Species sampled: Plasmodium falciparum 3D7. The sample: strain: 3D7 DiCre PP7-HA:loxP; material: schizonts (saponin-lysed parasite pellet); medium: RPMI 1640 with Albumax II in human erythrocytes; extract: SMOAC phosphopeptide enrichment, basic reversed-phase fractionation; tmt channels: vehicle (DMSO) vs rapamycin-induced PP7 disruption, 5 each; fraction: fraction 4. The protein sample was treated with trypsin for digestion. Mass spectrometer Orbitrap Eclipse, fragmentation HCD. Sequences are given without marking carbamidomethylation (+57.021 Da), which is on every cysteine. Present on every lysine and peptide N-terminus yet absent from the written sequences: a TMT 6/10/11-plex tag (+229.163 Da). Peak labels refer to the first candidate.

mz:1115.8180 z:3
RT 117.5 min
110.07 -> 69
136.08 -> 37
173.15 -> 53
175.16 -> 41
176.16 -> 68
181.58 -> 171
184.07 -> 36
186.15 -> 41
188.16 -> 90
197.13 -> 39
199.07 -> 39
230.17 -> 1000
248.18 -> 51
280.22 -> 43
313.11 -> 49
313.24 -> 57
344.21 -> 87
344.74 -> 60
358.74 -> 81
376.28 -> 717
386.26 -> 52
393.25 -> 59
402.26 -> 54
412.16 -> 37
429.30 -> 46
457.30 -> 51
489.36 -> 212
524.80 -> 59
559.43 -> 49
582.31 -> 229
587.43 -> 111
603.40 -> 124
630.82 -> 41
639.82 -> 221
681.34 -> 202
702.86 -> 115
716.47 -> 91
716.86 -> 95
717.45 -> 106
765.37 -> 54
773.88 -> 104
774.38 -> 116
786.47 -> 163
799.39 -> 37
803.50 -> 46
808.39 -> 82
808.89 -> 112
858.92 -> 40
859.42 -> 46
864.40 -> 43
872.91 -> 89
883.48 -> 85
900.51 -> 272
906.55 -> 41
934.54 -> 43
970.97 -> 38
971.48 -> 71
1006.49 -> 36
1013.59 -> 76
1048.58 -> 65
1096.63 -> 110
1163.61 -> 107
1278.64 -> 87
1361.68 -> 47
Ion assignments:
376.28  y1
489.36  y2
603.40  y3
717.45  y4
587.43  b1
716.47  b2
358.74  b2^2
803.50  b3
402.26  b3^2
934.54  b4
1048.58  b5
524.80  b5^2
1163.61  b6
582.31  b6^2
1278.64  b7
639.82  b7^2
900.51  y6-98
1013.59  y7-98
393.25  b3-18^2
630.82  b7-18^2
1361.68  b8-98
681.34  b8-98^2
716.86  b9-98^2
773.88  b10-98^2
559.43  a1
906.55  a4
230.17  cleaved tag
774.38  b10-98^2 13C
Best candidate: KESMNDDT(ph)ANS(ph)EIT(ph)LNS(ph)NNIK - almost certain, 99%
PTMs: phosphorylation on T8, phosphorylation on S11, phosphorylation on T14 and phosphorylation on S17; Calculated mass: 3344.4296 Da; Mass error: +0.8 ppm; Cleavages seen: 11 of 20; From protein: START domain-containing protein (PF3D7_0911100, Q8I341); Observed mass: 3344.432 Da